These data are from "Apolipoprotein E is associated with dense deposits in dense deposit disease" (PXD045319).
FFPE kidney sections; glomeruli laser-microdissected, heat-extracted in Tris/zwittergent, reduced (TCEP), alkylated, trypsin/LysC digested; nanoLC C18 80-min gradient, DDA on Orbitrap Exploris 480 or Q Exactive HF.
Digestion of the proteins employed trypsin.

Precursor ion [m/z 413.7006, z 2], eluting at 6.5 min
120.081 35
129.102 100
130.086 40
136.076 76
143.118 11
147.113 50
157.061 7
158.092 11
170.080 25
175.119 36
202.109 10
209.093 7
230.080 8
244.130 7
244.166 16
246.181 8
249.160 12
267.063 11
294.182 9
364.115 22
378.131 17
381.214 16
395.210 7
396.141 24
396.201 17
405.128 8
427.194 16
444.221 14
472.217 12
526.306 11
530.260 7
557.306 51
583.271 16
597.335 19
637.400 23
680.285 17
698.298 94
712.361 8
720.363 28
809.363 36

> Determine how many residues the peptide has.
Residues: 7.

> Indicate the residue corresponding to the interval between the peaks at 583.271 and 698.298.
The residue matching the gap of 115.027 is aspartate (D), residue mass 115.027.

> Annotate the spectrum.
y1-H2O (129.102); y6 (698.298); y1 (147.113); y1-NH3 (130.086); F immonium (120.081); b6 (680.285); y5 (583.271); y3 (381.214); y2 (294.182); DSDS internal (405.128); b2 (244.130)

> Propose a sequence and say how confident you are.
KDSDSFK
Certainty: 99%
Competing matches: n/a

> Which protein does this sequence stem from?
Integrin beta-1 (ITGB1, P05556), residues 438 to 444.